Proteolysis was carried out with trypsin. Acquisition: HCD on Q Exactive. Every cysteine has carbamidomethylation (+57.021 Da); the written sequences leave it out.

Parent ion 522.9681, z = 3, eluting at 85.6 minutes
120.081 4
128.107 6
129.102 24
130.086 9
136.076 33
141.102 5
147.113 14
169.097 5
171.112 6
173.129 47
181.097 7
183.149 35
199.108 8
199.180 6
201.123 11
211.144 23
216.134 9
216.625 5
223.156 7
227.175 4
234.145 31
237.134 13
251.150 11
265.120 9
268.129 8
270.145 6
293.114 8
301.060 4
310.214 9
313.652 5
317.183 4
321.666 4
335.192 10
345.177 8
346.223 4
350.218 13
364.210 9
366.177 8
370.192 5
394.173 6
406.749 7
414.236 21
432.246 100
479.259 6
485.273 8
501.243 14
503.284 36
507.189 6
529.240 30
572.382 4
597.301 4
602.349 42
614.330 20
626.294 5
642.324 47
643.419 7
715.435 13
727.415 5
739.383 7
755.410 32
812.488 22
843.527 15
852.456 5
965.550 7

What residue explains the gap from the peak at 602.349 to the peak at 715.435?
With a residue mass of 113.084, leucine or isoleucine (L/I) matches the gap of 113.086.

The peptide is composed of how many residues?
The peptide has 14 residues.

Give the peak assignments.
147.113,y1 +K
234.145,y2 +S
335.192,y3 +T
432.246,y4 +P
216.625,y4^2
503.284,y5 +A
602.349,y6 +V
715.435,y7 +L
812.488,y8 +P
406.749,y8^2
293.114,b2 +YE
529.240,b4 +VH
642.324,b5 +L
321.666,b5^2
755.410,b6 +I
852.456,b7 +P
965.550,b8 +L
129.102,y1-H2O
130.086,y1-NH3
216.134,y2-H2O
317.183,y3-H2O
414.236,y4-H2O
485.273,y5-H2O
501.243,a4
614.330,a5
727.415,a6
141.102,internal AP-CO
169.097,internal AP
171.112,internal VA
181.097,internal PT-H2O
183.149,internal IP-CO
199.108,internal PT
199.180,internal LI-CO
211.144,internal IP
223.156,internal HL-CO
227.175,internal LI
237.134,internal VH
251.150,internal HL
270.145,internal APT
310.214,internal PLV
350.218,internal VHL
366.177,internal EVH
479.259,internal EVHL
136.076,immonium Y

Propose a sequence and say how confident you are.
  YEVHLIPLVAPTSK | 99%

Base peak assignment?
Ion: y4. m/z: 432.246. Corresponds to the last 4 residues (PTSK), charge 1+.

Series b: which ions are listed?
b2, b4, b5, b6, b7 and b8.

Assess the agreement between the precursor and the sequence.
The theoretical value, m/z 522.9679, yields a relative error of +0.5 ppm.

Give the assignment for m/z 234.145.
You are looking at y2 at m/z 234.145, which corresponds to the last 2 residues (SK), charge 1+.